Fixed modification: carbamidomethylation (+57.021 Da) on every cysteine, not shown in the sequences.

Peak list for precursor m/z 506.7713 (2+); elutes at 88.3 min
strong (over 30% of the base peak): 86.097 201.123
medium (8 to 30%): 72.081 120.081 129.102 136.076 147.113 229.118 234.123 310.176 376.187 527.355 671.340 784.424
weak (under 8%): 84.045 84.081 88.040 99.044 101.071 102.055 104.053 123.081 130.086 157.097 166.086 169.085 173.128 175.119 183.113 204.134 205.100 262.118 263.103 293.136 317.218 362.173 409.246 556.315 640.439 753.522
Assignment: DLIDFVYK 99%
Precursor mass error: +0.3 ppm
Intensity explained: 77%
Cleavages seen: 6 of 7
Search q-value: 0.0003
Protein match: Ankyrin repeat protein 1 (GL50803_0013766, A0A644F2F6)
Order not fixed by the main ion series: D1-L2
Assigned peaks:
  72.081 immonium V
  84.081 immonium K-NH3
  86.097 immonium L/I
  88.040 a1+
  120.081 immonium F
  129.102 y1-H2O+
  130.086 y1-NH3+
  136.076 immonium Y
  147.113 y1+
  201.123 a2+
  229.118 b2+
  263.103 int DF
  310.176 y2+
  362.173 int DFV
  376.187 int IDF
  409.246 y3+
  556.315 y4+
  671.340 y5+
  784.424 y6+

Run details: Sampled organism(s): Giardia lamblia ATCC 50803. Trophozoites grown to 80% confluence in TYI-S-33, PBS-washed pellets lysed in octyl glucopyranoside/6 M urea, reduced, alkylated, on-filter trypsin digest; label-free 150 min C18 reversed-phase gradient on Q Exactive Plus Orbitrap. Sample details: material: trophozoite cells; medium: TYI-S-33; strain: WB-C6; genotype: parental, metronidazole sensitive. Proteins were cut into peptides with trypsin. Instrument = Q Exactive Plus; fragmentation = HCD.